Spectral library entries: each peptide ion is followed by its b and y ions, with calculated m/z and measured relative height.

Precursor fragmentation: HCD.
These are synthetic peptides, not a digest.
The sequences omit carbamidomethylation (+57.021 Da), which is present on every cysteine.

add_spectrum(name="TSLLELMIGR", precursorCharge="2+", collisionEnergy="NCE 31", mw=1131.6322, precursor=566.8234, data=[(175.119,0.04,"y1"),(189.087,0.19,"b2"),(232.140,0.12,"y2"),(302.171,0.21,"b3"),(345.224,0.14,"y3"),(415.255,0.06,"b4"),(416.241,0.03,"y7++"),(472.784,0.01,"y8++"),(476.265,0.31,"y4"),(516.299,0.01,"y9++"),(544.298,0.03,"b5"),(589.349,0.55,"y5"),(657.382,0.02,"b6"),(718.392,1.00,"y6"),(788.422,0.01,"b7"),(831.476,0.84,"y7"),(944.560,0.33,"y8"),(1031.592,0.06,"y9")])

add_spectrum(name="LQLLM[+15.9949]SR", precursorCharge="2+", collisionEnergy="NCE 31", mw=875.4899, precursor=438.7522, data=[(175.119,0.03,"y1"),(242.150,0.49,"b2"),(261.639,0.05,"y4++"),(262.151,0.09,"y2"),(318.181,0.01,"y5++"),(355.234,0.05,"b3"),(409.186,0.15,"y3"),(522.270,0.36,"y4"),(635.354,1.00,"y5"),(763.413,0.16,"y6")])

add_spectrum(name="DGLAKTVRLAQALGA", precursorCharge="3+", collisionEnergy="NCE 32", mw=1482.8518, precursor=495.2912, data=[(147.076,0.97,"y2"),(286.140,0.28,"b3"),(357.177,0.11,"b4"),(513.309,0.19,"b10++"),(577.338,0.83,"b11++"),(586.320,0.08,"b6"),(599.867,0.06,"y12++"),(612.857,1.00,"b12++"),(669.399,0.14,"b13++"),(697.909,0.10,"b14++"),(1224.706,0.08,"b12")])

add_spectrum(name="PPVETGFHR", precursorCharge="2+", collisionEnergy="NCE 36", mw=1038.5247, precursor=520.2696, data=[(175.119,0.45,"y1"),(195.113,0.07,"b2"),(294.181,0.03,"b3"),(312.178,0.04,"y2"),(423.217,0.12,"y7++"),(423.224,0.12,"b4"),(459.246,0.04,"y3"),(471.743,0.41,"y8++"),(516.268,0.17,"y4"),(617.315,0.54,"y5"),(728.361,0.15,"b7"),(746.358,0.98,"y6"),(845.426,0.59,"y7"),(942.479,1.00,"y8")])